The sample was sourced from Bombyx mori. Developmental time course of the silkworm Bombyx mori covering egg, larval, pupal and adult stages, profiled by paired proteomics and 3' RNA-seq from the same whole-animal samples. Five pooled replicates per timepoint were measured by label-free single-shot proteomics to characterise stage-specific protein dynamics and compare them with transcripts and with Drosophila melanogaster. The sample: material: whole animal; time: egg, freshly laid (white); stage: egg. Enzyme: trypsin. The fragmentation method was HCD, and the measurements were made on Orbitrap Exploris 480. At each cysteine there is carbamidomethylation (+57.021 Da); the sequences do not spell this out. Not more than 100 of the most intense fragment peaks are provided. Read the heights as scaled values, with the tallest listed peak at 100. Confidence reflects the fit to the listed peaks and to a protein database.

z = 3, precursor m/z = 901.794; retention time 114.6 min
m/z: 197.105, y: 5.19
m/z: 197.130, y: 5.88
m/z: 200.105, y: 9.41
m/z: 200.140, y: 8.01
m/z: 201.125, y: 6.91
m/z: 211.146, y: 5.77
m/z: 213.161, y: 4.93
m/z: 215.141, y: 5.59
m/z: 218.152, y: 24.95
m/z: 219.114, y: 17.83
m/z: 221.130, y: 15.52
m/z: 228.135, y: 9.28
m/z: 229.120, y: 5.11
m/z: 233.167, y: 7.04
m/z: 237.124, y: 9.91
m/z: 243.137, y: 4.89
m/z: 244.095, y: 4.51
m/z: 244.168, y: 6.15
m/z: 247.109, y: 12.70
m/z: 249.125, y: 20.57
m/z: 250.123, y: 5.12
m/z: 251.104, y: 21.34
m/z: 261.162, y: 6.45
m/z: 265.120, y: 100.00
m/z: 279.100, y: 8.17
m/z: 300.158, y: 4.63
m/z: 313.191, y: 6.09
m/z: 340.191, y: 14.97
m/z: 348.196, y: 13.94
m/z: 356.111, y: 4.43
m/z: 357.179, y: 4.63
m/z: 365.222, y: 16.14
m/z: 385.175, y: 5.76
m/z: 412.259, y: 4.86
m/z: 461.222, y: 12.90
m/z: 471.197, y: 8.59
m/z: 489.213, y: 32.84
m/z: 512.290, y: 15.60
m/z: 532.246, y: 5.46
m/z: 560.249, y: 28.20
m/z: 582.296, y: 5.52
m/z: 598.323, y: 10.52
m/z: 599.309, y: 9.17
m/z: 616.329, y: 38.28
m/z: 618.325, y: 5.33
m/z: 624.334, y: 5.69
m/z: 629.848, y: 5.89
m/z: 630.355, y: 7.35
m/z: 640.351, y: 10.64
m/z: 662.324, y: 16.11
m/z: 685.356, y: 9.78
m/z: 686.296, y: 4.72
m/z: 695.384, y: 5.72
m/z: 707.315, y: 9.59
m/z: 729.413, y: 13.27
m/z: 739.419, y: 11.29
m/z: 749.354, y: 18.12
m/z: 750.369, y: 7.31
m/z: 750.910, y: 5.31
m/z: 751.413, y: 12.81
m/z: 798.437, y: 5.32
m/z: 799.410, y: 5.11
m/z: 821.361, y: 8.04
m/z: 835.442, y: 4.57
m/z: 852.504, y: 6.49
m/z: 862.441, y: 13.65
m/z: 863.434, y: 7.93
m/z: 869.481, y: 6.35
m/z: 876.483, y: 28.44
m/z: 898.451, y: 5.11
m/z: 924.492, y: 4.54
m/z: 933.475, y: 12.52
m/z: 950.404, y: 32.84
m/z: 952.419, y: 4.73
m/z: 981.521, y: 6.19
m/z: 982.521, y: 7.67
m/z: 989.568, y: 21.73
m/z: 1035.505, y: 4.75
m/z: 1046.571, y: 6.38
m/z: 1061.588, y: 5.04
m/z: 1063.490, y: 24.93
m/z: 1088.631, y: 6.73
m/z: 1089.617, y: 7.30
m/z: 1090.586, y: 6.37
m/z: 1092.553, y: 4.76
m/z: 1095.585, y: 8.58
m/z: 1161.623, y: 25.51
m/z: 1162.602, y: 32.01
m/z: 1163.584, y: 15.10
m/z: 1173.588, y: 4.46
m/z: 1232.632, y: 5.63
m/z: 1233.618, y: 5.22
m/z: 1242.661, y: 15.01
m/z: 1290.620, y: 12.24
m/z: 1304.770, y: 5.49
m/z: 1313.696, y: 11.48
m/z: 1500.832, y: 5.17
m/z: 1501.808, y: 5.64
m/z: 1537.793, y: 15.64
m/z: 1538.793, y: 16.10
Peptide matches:
1. TFVYLAASASAEFIADIALSPM[Oxidation]EAAK (confidence 0.90)
Elemental formula: C123H191N27O39S; Monoisotopic mass: 2702.3513 Da; Share of listed intensity explained: 18%; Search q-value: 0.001; Protein match: Phosphate carrier protein, mitochondrial (733022, Q1HPL2); Organism: Bombyx mori; Precursor neutral mass: 2702.360 Da; Order not fixed by the main ion series: T1-F2, Y4-A6, A7-A9, S10-I14, A15-D16, P21-A24, A25-K26
Annotation:
y2-H2O	200.140
y2-NH3	201.125
y2	218.152
a2	221.130
b2	249.125
b3	348.196
y6-CH4SO	598.323
y6	662.324
y7-CH4SO	685.356
b6	695.384
y7	749.354
b8-H2O	835.442
y8	862.441
y9-CH4SO	869.481
b9	924.492
y9	933.475
y10	1046.571
y12	1232.632